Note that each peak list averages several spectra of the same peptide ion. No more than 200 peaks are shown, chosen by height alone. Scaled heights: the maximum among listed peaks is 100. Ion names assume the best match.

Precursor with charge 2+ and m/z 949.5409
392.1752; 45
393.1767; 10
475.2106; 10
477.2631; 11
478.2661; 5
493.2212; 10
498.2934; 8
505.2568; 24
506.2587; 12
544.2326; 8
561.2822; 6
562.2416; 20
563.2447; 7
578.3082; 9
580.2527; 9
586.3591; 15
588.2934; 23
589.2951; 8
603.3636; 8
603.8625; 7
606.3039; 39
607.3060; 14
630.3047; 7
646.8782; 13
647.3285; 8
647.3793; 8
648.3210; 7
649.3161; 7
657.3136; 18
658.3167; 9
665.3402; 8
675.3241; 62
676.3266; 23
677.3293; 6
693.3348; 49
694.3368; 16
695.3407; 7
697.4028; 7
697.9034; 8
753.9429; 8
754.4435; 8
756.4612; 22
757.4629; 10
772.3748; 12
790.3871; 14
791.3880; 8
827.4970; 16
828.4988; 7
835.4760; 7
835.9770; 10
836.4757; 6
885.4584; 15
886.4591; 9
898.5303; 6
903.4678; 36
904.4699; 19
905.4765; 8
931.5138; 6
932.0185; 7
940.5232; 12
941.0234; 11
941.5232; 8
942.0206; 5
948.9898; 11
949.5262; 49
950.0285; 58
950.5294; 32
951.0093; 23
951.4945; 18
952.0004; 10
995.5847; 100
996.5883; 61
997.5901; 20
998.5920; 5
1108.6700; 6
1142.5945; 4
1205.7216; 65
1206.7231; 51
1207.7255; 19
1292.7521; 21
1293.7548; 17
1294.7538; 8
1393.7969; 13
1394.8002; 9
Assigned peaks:
  995.5847 y11
  1205.7216 y13
  675.3241 b6-H2O
  996.5883 y11 iso1
  950.0285 parent(2+) iso1
  1206.7231 y13 iso1
  949.5262 parent(2+)
  693.3348 b6
  392.1752 b3
  606.3039 b5
  903.4678 b8
  950.5294 parent(2+) iso2
  505.2568 b4
  588.2934 b5-H2O
  676.3266 b6-H2O iso1
  756.4612 y8
  1292.7521 y14
  997.5901 y11 iso2
  904.4699 b8 iso1
  1207.7255 y13 iso2
  1293.7548 y14 iso1
  694.3368 b6 iso1
  827.4970 y9
  885.4584 b8-H2O
  586.3591 y6
  607.3060 b5 iso1
  790.3871 b7
  1393.7969 y15
  646.8782 y14(2+)
  940.5232 parent-H2O(2+)
  772.3748 b7-H2O
  506.2587 b4 iso1
  477.2631 a4
  941.0234 parent-H2O(2+) iso1
  393.1767 b3 iso1
  493.2212 internal DYLT
  757.4629 y8 iso1
  835.9770 y17(2+) iso1
  1394.8002 y15 iso1
  886.4591 b8-H2O iso1
  578.3082 a5
  498.2934 y11(2+)
  647.3793 y14(2+) iso1
  589.2951 b5-H2O iso1
  603.3636 y13(2+)
  905.4765 b8 iso2
  753.9429 y16(2+)
  665.3402 a6
  941.5232 parent-H2O(2+) iso2
  1294.7538 y14 iso2
  754.4435 y16(2+) iso1
  697.9034 y15(2+) iso1
  791.3880 b7 iso1
  603.8625 y13(2+) iso1
  835.4760 y17(2+)
  697.4028 y15(2+)
  695.3407 b6 iso2
  828.4988 y9 iso1
  677.3293 b6-H2O iso2
  1108.6700 y12
  836.4757 y17(2+) iso2
  898.5303 y10
  942.0206 parent-H2O(2+) iso3
  478.2661 a4 iso1
  998.5920 y11 iso3
  1142.5945 b11
Plausible peptides:
1. LDYLTSPIPAAGLGGLLAR: very high
Modifications: none | Molecular formula: C87H144N22O25 | Intensity explained: 87% | Bonds covered: 11 of 18 | Order not fixed by the main ion series: L1-D2, G12-L13, G14-R19

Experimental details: organism=Zea mays. Precursors were fragmented using CID.